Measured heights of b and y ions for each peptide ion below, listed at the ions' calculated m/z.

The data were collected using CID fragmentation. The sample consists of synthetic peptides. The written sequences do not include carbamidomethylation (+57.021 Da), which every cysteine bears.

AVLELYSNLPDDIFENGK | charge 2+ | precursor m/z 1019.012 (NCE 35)
284.197	1	b3
318.177	2	y3
413.239	2	b4
447.220	4	y4
517.743	1	y9++
526.324	4	b5
574.285	1	y10++
594.288	16	y5
631.307	1	y11++
674.823	1	y12++
689.387	8	b6
707.372	4	y6
756.354	1	y13++
776.419	4	b7
812.896	1	y14++
822.399	5	y7
890.462	7	b8
933.960	2	y16++
937.426	2	y8
1003.546	39	b9
1034.479	100	y9
1100.599	1	b10
1147.563	21	y10
1215.626	1	b11
1261.606	14	y11
1330.652	3	b12
1348.638	25	y12
1443.737	11	b13
1511.701	12	y13
1590.805	4	b14
1624.785	3	y14
1719.848	3	b15
1753.828	1	y15
1833.891	2	b16
1890.912	1	b17

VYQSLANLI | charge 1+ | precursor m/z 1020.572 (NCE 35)
359.229	1	y3
391.198	2	b3
430.266	1	y4
478.230	1	b4
543.350	3	y5
591.314	10	b5
630.382	5	y6
662.351	18	b6
758.441	15	y7
776.394	22	b7
889.478	100	b8
921.504	1	y8

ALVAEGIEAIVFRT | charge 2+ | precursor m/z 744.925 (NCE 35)
276.167	2	y2
284.197	1	b3
355.234	1	b4
418.237	1	y7++
423.235	6	y3
484.277	2	b5
503.290	1	y9++
522.303	13	y4
541.298	1	b6
567.811	1	y10++
603.330	1	y11++
635.388	7	y5
652.864	1	y12++
654.382	4	b7
685.396	100	b13++
706.425	4	y6
709.406	1	y13++
783.425	3	b8
835.467	6	y7
854.462	6	b9
948.551	1	y8
967.546	15	b10
1005.573	5	y9
1066.614	10	b11
1134.615	2	y10
1205.652	2	y11
1213.683	5	b12
1304.721	1	y12
1369.784	1	b13
1417.805	1	y13

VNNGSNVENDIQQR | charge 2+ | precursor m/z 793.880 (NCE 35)
303.178	11	y2
328.162	2	b3
385.183	2	b4
431.236	42	y3
472.215	4	b5
544.320	21	y4
558.276	1	y9++
586.258	5	b6
601.792	2	y10++
630.302	2	y11++
659.347	21	y5
685.326	15	b7
687.324	46	y12++
744.345	12	y13++
773.390	45	y6
814.369	4	b8
902.433	100	y7
928.412	5	b9
1001.501	25	y8
1043.439	9	b10
1115.544	20	y9
1156.523	10	b11
1202.576	9	y10
1259.597	15	y11
1284.582	6	b12
1373.640	3	y12
1412.640	5	b13

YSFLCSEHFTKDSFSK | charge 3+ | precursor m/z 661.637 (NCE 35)
234.145	1	y2
251.103	5	b2
292.140	1	y5++
356.187	1	y6++
381.213	2	y3
398.171	3	b3
406.711	1	y7++
468.245	6	y4
480.245	4	y8++
511.255	2	b4
548.775	5	y9++
583.272	3	y5
586.247	1	b9++
613.296	20	y10++
636.771	2	b10++
671.286	1	b5
711.367	1	y6
736.827	55	y12++
758.318	6	b6
758.332	6	b12++
793.369	46	y13++
812.415	2	y7
866.904	100	y14++
875.383	1	b14++
910.420	45	y15++
918.898	35	b15++
959.483	2	y8
1024.419	2	b8
1096.542	1	y9
1171.488	1	b9
1272.535	1	b10

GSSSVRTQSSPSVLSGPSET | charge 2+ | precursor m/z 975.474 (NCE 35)
319.125	1	b4
336.140	1	y3
418.193	1	b5
433.193	19	y4
489.236	1	b10++
490.214	25	y5
574.294	13	b6
577.246	34	y6
581.278	1	b12++
630.813	1	b13++
675.342	7	b7
687.355	1	b14++
690.330	63	y7
730.871	2	b15++
759.381	1	b16++
766.881	1	y15++
789.399	8	y8
803.401	25	b8
807.908	3	b17++
816.415	3	y16++
851.424	7	b18++
859.931	4	y17++
876.431	4	y9
890.433	33	b9
903.447	4	y18++
915.945	59	b19++
973.484	1	y10
977.465	2	b10
1060.516	23	y11
1074.517	2	b11
1147.548	15	y12
1161.549	11	b12
1260.618	98	b13
1275.606	4	y13
1373.702	100	b14
1376.654	10	y14
1460.734	54	b15
1517.755	23	b16
1532.755	9	y15
1614.808	1	b17
1631.823	1	y16
1701.840	1	b18

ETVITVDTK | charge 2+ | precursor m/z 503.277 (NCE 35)
147.113	1	y1
231.098	2	b2
248.160	5	y2
330.166	2	b3
338.697	1	y6++
363.187	20	y3
388.232	5	y7++
438.755	1	y8++
443.250	2	b4
462.256	19	y4
544.298	1	b5
563.304	100	y5
643.366	1	b6
676.388	20	y6
758.393	2	b7
775.456	7	y7
859.441	1	b8
876.504	8	y8

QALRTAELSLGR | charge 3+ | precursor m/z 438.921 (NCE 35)
173.116	7	y3++
175.119	3	y1
200.103	4	b2
216.632	10	y4++
232.140	46	y2
235.148	2	b4++
273.174	22	y5++
285.672	1	b5++
313.187	23	b3
321.190	7	b6++
337.695	5	y6++
345.224	56	y3
373.214	4	y7++
385.711	8	b7++
423.738	3	y8++
432.257	100	y4
442.253	2	b8++
485.769	8	b9++
501.788	10	y9++
542.311	2	b10++
545.341	64	y5
558.330	55	y10++
570.336	3	b5
570.822	3	b11++
593.849	10	y11++
641.373	2	b6
674.383	37	y6
745.420	2	y7
770.416	4	b7
846.468	1	y8
883.500	1	b8
970.532	1	b9

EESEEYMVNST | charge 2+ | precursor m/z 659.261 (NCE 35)
207.098	5	y2
259.092	5	b2
321.140	36	y3
346.124	8	b3
420.209	30	y4
475.167	8	b4
551.249	100	y5
604.210	44	b5
714.313	38	y6
767.273	89	b6
843.355	8	y7
898.313	54	b7
972.398	1	y8
997.382	87	b8
1059.430	1	y9
1111.425	18	b9
1198.457	7	b10

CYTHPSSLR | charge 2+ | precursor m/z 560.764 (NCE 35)
175.119	24	y1
280.164	3	y5++
288.203	12	y2
324.101	35	b2
330.134	3	b5++
348.693	24	y6++
375.235	23	y3
399.217	32	y7++
417.166	8	b7++
425.149	44	b3
462.267	18	y4
473.708	7	b8++
480.749	18	y8++
559.320	1	y5
659.261	7	b5
696.379	98	y6
746.293	12	b6
797.426	100	y7
833.325	7	b7
946.409	29	b8
960.490	6	y8

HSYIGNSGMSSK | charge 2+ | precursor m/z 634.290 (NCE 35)
225.098	38	b2
234.145	12	y2
321.177	14	y3
355.661	4	y7++
380.175	1	b7++
384.171	1	y8++
388.162	29	b3
408.685	2	b8++
452.217	11	y4
474.206	4	b9++
501.246	26	b4
509.239	8	y5
558.267	16	b5
561.238	18	b11++
565.761	10	y11++
596.271	23	y6
672.310	8	b6
710.314	9	y7
759.342	9	b7
767.335	59	y8
816.363	6	b8
880.419	53	y9
947.404	10	b9
1034.436	14	b10
1043.483	100	y10
1121.468	24	b11
1130.515	59	y11

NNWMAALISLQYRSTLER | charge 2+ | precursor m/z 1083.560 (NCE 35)
304.162	1	y2
415.172	44	b3
417.246	6	y3
518.293	11	y4
546.213	6	b4
583.320	18	y9++
605.325	28	y5
617.250	10	b5
626.836	13	y10++
683.378	14	y11++
688.287	16	b6
761.426	6	y6
775.438	10	y13++
781.401	7	b13++
801.371	18	b7
810.957	16	y14++
875.441	9	b15++
876.477	24	y15++
914.455	13	b8
924.490	16	y7
969.517	58	y16++
996.504	11	b17++
1001.487	13	b9
1026.538	32	y17++
1052.548	100	y8
1114.571	4	b10
1165.632	12	y9
1242.630	6	b11
1252.664	21	y10
1365.749	10	y11
1405.693	2	b12
1478.833	4	y12
1549.870	3	y13
1561.794	21	b13
1620.907	8	y14
1648.826	8	b14
1749.874	5	b15
1751.947	1	y15
1862.958	6	b16
1938.027	1	y16
1992.001	33	b17